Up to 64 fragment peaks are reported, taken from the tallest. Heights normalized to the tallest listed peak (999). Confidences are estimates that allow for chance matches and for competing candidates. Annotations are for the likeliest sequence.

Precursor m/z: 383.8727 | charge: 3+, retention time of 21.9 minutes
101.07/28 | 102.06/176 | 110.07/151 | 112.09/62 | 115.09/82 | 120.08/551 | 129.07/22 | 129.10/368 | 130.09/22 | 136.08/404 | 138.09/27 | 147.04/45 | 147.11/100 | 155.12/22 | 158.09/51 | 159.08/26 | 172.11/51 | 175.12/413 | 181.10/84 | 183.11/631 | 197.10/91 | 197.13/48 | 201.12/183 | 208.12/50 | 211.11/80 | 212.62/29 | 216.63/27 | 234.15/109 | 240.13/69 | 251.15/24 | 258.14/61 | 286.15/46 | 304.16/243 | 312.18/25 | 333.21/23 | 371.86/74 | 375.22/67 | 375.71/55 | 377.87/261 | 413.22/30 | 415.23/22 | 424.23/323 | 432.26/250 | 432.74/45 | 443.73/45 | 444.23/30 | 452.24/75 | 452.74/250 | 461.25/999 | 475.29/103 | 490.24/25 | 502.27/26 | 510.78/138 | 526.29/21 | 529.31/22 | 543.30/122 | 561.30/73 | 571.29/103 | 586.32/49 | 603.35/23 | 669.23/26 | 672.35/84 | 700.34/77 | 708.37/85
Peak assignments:
- 175.12: y(1) +R
- 304.16: y(2) +E
- 432.26: y(3) +K
- 216.63: y(3)^2
- 561.30: y(4) +E
- 708.37: y(5) +F
- 432.74: y(6)^2 +R
- 461.25: y(7)^2 +G
- 510.78: y(8)^2 +V
- 158.09: y(1)-NH3
- 286.15: y(2)-H2O
- 415.23: y(3)-NH3
- 208.12: y(3)-NH3^2
- 452.24: y(7)-H2O^2
- 452.74: y(7)-NH3^2
- 502.27: y(8)-NH3^2
- 211.11: b(2)-H2O
- 424.23: b(4)-H2O
- 212.62: b(4)-H2O^2
- 571.29: b(5)-H2O
- 700.34: b(6)-H2O
- 102.06: a(1)
- 201.12: a(2)
- 258.14: a(3)
- 377.87: precursor-H2O^3
- 490.24: GRFE internal
- 112.09: immonium R-NH3
- 120.08: immonium F
Likeliest peptide: EVGRFEKER
Match probability: 99%
Modifications: none
Calculated monoisotopic mass: 1148.5938 Da
Precursor error: +2.1 ppm
Matched intensity: 60%
Bond coverage: 8 of 8
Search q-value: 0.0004
Source protein: Sorting nexin-2 (SNX2, O60749)
Species: Homo sapiens
Measured neutral mass: 1148.596 Da

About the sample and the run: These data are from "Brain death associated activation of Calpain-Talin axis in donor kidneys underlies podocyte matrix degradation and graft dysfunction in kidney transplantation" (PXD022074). The sample comes from Homo sapiens. Sample details: run type: fraction series; material: kidney cortex biopsy, pooled; fraction: gel slice 10. The enzyme used for digestion was trypsin. Note that the instrument was Q Exactive HF.